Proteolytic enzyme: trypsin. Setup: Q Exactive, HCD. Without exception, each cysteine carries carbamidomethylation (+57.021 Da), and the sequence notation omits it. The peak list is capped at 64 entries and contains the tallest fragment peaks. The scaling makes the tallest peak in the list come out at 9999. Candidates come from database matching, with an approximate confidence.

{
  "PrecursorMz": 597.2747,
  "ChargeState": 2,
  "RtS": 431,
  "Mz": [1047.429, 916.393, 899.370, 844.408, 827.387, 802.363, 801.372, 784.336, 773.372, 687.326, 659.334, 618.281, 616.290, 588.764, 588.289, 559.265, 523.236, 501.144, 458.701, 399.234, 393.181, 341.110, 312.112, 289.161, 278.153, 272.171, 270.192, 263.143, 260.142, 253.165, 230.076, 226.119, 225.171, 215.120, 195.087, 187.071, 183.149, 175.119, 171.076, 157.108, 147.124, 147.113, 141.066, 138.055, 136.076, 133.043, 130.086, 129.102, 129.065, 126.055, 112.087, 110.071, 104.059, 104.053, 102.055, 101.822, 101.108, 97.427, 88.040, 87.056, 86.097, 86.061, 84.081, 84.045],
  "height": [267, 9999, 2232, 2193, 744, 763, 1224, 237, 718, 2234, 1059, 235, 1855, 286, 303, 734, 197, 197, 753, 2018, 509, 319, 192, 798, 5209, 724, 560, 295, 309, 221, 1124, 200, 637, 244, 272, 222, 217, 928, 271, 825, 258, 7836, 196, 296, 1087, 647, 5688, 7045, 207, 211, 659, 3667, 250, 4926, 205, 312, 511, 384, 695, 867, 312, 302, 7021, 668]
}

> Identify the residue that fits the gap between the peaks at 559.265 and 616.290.
Between the peaks lies a gap of 57.025, matching glycine (G), for which the residue mass is 57.021.

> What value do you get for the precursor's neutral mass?
By the relation M = (m/z − 1.00728) × 2, M is 1192.535 Da.

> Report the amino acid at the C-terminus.
Residue: lysine (K).

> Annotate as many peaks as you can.
ion	m/z
immonium E-H2O	84.045
immonium K-NH3	84.081
immonium L/I	86.097
immonium N	87.056
immonium D	88.040
immonium K	101.108
immonium E	102.055
immonium M	104.053
immonium R-NH3	112.087
int(GA)	129.065
y1-H2O	129.102
y1-NH3	130.086
immonium C(cam)	133.043
y1	147.113
int(ND)	230.076
b2-NH3	253.165
y2-H2O	260.142
b2	270.192
y2	278.153
y3	393.181
b3	399.234
b8^2	458.701
b4	559.265
a5	588.289
precursor-NH3^2	588.764
b5	616.290
b6	687.326
a7	773.372
b7-NH3	784.336
b7	801.372
b8-NH3	899.370
b8	916.393
b9	1047.429

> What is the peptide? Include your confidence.
RLECGANDMK 0.99

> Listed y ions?
y1, y2 and y3.

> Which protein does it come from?
Uromodulin (UMOD, P07911), residues 332 to 341.

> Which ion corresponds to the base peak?
The peak at m/z 916.393 belongs to b8, i.e. the first 8 residues (RLECGAND), charge 1+.

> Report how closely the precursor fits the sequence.
We calculate m/z 597.2737, so the error is +1.6 ppm.